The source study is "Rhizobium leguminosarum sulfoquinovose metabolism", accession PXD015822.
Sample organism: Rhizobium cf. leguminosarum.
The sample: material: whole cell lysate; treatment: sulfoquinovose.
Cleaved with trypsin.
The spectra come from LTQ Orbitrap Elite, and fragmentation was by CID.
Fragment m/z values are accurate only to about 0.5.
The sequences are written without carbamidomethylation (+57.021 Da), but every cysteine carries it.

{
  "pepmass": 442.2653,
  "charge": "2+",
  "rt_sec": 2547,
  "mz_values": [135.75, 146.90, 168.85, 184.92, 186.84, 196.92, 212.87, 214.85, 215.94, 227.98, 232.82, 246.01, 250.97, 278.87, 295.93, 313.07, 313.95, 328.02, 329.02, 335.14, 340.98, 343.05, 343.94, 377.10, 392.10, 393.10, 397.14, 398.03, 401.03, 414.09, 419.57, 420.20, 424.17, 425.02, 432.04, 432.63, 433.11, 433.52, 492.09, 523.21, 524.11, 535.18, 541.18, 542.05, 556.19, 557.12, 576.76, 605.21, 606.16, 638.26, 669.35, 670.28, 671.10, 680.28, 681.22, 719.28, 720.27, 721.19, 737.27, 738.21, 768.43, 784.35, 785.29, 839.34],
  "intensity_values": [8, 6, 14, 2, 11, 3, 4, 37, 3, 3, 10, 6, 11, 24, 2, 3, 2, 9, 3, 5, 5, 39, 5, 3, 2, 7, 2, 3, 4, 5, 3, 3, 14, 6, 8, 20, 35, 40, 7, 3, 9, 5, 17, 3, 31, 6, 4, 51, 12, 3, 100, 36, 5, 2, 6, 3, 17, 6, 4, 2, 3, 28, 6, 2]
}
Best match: VDLNVPVK (near certain, 99%)
Chemical formula: C40H70N10O12
Monoisotopic mass: 882.5175 Da
Mass error: -1.6 ppm
Share of listed intensity explained: 63%
Backbone bonds with an ion: 6 of 7
Measured neutral mass: 882.516 Da
Peak annotations:
mz,ion
669.35,y6
433.52,precursor-H2O++
343.05,y3
214.85,b2
670.28,y6 iso1
556.19,y5
784.35,y7
278.87,y5++
541.18,b5
720.27,b7-NH3
424.17,b4-H2O or y4-H2O
186.84,a2
524.11,b5-NH3
328.02,b3
246.01,y2
785.29,y7 iso1
557.12,y5 iso1
721.19,b7-NH3 iso1
146.90,y1
414.09,a4
737.27,b7
719.28,b7-H2O
542.05,b5 iso1
638.26,b6
523.21,b5-H2O
196.92,b2-H2O
738.21,b7 iso1